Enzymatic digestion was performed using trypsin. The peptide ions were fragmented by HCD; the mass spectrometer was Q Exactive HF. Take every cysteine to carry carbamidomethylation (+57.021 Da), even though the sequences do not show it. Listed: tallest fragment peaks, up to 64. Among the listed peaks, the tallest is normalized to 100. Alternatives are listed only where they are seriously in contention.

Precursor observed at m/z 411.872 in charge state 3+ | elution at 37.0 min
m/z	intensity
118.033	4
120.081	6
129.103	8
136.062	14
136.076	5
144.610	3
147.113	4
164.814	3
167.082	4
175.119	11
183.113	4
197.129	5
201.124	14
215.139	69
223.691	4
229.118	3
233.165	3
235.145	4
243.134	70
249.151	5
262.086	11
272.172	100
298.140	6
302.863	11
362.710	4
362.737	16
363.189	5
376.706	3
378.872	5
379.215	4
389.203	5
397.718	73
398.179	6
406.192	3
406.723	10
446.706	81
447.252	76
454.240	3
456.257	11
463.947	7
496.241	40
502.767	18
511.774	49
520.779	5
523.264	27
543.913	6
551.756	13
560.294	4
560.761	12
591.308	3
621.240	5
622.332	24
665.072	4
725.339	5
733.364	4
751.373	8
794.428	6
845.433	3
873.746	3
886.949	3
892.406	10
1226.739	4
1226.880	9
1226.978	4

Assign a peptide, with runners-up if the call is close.
LEVPAERS(+79.97)PR
Probability: 99%

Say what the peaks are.
175.119 y1, 197.129 internal-VP, 201.124 internal-EV-CO, 215.139 a2, 229.118 internal-EV, 243.134 b2, 249.151 y4-H3PO4++, 272.172 y2, 298.140 y4++, 379.215 precursor-H3PO4+++, 397.718 y7-H3PO4++, 398.179 y6++, 406.192 precursor-NH3+++, 446.706 y7++, 447.252 y8-H3PO4++, 454.240 internal-PAER, 496.241 y8++, 511.774 y9-H3PO4++, 551.756 y9-H2O++, 560.761 y9++, 621.240 internal-PAERS(+79.97), 794.428 y7-H3PO4, 892.406 y7

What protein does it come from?
Isoform 2 of Ras GTPase-activating protein nGAP (RASAL2, Q9UJF2-2), residues 152 to 161.

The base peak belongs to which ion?
The ion at m/z 272.172 is y2, corresponding to the last 2 residues (PR), charge 1+.

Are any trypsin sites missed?
n = 1; after R7.

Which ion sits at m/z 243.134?
m/z 243.134: b2, the first 2 residues (LE), charge 1+.